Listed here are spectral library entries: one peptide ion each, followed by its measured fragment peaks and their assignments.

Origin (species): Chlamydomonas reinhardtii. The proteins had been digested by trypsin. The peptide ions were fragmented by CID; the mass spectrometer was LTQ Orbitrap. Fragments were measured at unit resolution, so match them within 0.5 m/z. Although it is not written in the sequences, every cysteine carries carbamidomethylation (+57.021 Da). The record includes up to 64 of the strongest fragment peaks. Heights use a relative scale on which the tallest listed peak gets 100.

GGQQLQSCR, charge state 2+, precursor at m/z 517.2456
175.2;3 [y1],240.2;2,243.2;9 [b3],257.3;2,260.2;2,
335.3;19 [y2],336.3;3,353.3;5 [b4-18],354.3;5,371.3;15 [b4],
387.5;3,396.4;3,422.3;99 [y3],423.3;14 [y3 M+1],439.4;4,
443.1;6,450.4;11,451.6;22 [y7-18^2],452.4;4,456.4;6 [a5],
460.5;23 [y7^2],466.4;4 [b5-18],467.4;25 [b5-17],468.4;5 [b5-17 M+1],480.2;2,
481.2;3,482.3;4,483.5;3,484.4;53 [b5],485.4;12 [b5 M+1],
489.0;5,491.2;4,492.1;4,499.7;18,500.5;20,
501.4;2,502.5;2,507.6;5,508.7;83 [precursor-18^2],509.4;12,
510.3;7,532.4;5 [y4-18],533.3;7 [y4-17],550.4;100 [y4],551.4;20 [y4 M+1],
578.4;5,594.4;5 [b6-18],595.4;20 [b6-17],596.4;5 [b6-17 M+1],612.4;43 [b6],
613.4;11 [b6 M+1],646.4;4 [y5-17],663.5;61 [y5],664.4;19 [y5 M+1],681.4;3 [b7-18],
682.5;5 [b7-17],699.5;9 [b7],700.5;3 [b7 M+1],774.5;5 [y6-17],791.5;33 [y6],
792.5;12 [y6 M+1],842.4;3 [b8-17],859.5;7 [b8],860.5;2 [b8 M+1]
Reliability: 99%

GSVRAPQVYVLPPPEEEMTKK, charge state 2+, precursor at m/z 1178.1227
679.3;5,765.5;4 [y6],767.5;3 [a8],795.6;4 [b8],810.4;3,
893.5;7,894.5;3,911.5;4,942.6;8,943.6;3,
958.7;4 [b9],991.5;8 [y8],992.5;4 [y8 M+1],1021.6;5,1022.6;3,
1029.7;7 [a10],1030.7;4,1039.6;43 [b10-18],1040.7;28,1041.7;17,
1042.7;4,1056.8;6 [y18^2],1057.7;35 [b10],1058.6;19 [b10 M+1],1059.7;5,
1088.7;16 [y9],1089.7;7 [y9 M+1],1105.4;4,1106.4;3,1114.4;21,
1115.3;10,1126.8;4,1142.8;100 [a11],1143.8;65,1144.8;18,
1145.8;3,1152.7;8 [b11-18],1153.7;7,1154.7;6,1160.5;5,
1161.2;3,1167.7;8 [y10-18],1168.8;5 [y10-18 M+1],1170.8;30 [b11],1171.8;6 [b11 M+1],
1185.7;14 [y10],1186.7;11 [y10 M+1],1187.7;6,1267.9;12 [b12],1268.9;8 [b12 M+1],
1269.8;3,1298.8;10 [y11],1299.8;6 [y11 M+1],1445.7;4,1446.5;4,
1560.9;4 [y13],1591.2;5,1592.2;3,1720.1;3 [b16],1721.1;4 [b16 M+1],
1849.3;4,1850.2;4,1980.3;4,1981.2;4
Reliability: 99%